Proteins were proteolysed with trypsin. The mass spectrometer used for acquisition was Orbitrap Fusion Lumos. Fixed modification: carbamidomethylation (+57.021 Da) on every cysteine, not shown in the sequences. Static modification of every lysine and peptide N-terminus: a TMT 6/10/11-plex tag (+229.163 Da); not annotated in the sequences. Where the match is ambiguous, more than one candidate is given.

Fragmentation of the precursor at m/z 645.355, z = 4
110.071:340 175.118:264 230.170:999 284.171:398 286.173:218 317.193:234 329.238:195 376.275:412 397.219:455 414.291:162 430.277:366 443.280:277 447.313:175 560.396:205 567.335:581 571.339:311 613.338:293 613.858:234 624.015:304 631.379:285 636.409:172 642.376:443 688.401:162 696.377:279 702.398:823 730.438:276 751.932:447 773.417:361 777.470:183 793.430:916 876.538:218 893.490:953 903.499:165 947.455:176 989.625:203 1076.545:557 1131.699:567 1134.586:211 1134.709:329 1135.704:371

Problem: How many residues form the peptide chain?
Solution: 19 residues in total.

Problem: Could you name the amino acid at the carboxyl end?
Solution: Arginine, symbol R.

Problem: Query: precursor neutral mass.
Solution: The expression (m/z − 1.00728) × 4 evaluates to 2577.391 Da.

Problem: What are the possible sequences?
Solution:
  VNQAMCLKVPADPEHLAAR - firm, 99%

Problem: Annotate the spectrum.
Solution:
| m/z | ion |
|---|---|
| 175.12 | y1 |
| 317.19 | y3 |
| 430.28 | y4 |
| 567.34 | y5 |
| 284.17 | y5^2 |
| 696.38 | y6 |
| 793.43 | y7 |
| 397.22 | y7^2 |
| 1076.55 | y10 |
| 903.50 | y14^2 |
| 329.24 | b1 |
| 443.28 | b2 |
| 571.34 | b3 |
| 642.38 | b4 |
| 773.42 | b5 |
| 702.40 | b8^2 |
| 751.93 | b9^2 |
| 893.49 | b12^2 |
| 631.38 | internal-CLK |
| 110.07 | imm(H) |
| 230.17 | tag ion |